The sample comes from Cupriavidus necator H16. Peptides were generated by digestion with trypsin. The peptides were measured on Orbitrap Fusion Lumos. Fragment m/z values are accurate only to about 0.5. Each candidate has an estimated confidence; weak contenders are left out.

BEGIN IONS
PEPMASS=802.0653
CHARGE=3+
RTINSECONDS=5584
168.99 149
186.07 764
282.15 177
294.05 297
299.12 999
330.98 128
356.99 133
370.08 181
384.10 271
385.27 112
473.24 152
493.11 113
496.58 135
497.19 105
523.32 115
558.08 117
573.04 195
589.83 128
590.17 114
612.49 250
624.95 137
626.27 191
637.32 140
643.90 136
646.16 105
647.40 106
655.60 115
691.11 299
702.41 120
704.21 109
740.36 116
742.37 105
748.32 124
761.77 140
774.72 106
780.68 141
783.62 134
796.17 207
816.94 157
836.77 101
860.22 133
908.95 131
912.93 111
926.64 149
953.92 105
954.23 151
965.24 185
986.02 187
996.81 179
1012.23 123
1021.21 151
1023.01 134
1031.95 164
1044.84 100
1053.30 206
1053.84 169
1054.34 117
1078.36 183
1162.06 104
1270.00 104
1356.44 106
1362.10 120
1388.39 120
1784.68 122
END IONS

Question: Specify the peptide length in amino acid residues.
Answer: Residue count: 22.

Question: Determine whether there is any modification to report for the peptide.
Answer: Yes, the following: oxidation on M21.

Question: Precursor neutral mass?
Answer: It comes to 2403.174 Da, via (m/z − 1.00728) × 3.

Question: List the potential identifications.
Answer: GKIISSVGDERYLFSDGTGQM(ox)K (99%)

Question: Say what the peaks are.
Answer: 168.99 [b2-NH3], 186.07 [b2], 282.15 [b3-NH3], 294.05 [y2], 299.12 [b3], 590.17 [b16 3+], 637.32 [y6], 740.36 [y20 3+], 742.37 [b8], 783.62 [b14 2+], 796.17 [precursor-H2O 3+], 860.22 [y15 2+], 912.93 [b17 2+], 996.81 [y18 2+], 1053.30 [y19 2+]

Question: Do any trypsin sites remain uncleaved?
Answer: Yes, 2: after K2 and R11.